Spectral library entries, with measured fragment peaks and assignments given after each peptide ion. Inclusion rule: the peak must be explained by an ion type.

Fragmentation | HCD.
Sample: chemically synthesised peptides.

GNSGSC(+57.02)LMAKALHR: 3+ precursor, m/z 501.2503
[110.072, 257] <immonium H>
[133.043, 263] <immonium C(cam)>
[155.045, 427] <b2-17>
[172.072, 498] <b2>
[175.119, 741] <y1>
[242.078, 134] <b3-17>
[312.178, 320] <y2>
[312.701, 133] <y5^2>
[348.218, 161] <y6^2>
[361.156, 157] <internal SC(+57.02)L>
[413.740, 257] <y7^2>
[418.176, 124] <internal GSC(+57.02)L>
[425.264, 349] <y3>
[470.282, 179] <y8^2>
[496.299, 999] <y4>
[550.300, 217] <y9^2>
[593.814, 241] <y10^2>
[622.325, 190] <y11^2>
[624.395, 620] <y5>
[665.839, 180] <y12^2>
[695.433, 927] <y6>
[826.473, 907] <y7>
[939.560, 312] <y8>
Probability correct: 99%

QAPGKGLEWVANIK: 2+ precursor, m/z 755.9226
[129.102, 43] <y1-18>
[147.113, 36] <y1>
[155.081, 20] <internal PG>
[159.091, 11] <immonium W>
[172.108, 40] <a2>
[182.092, 49] <b2-18>
[200.103, 41] <b2>
[226.118, 18] <internal APG>
[260.196, 27] <y2>
[283.176, 90] <internal PGK>
[357.214, 13] <y3-17>
[374.241, 25] <y3>
[445.277, 33] <y4>
[453.280, 12] <internal PGKGL>
[544.346, 16] <y5>
[569.315, 12] <b11^2>
[579.338, 14] <y10^2>
[582.327, 15] <internal PGKGLE>
[607.853, 13] <y11^2>
[617.824, 13] <b12-17^2>
[647.372, 17] <y12-18^2>
[656.375, 591] <y12^2>
[674.367, 12] <b13-17^2>
[682.862, 15] <b13^2>
[691.896, 42] <y13^2>
[730.434, 28] <y6>
[746.918, 459] <precursor-18^2>
[747.413, 999] <precursor-17^2>
[859.474, 37] <y7>
[972.544, 14] <y8>
[1029.573, 96] <y9>
[1214.690, 16] <y11>
[1234.618, 16] <b12-17>
[1311.740, 112] <y12>
Probability correct: 99%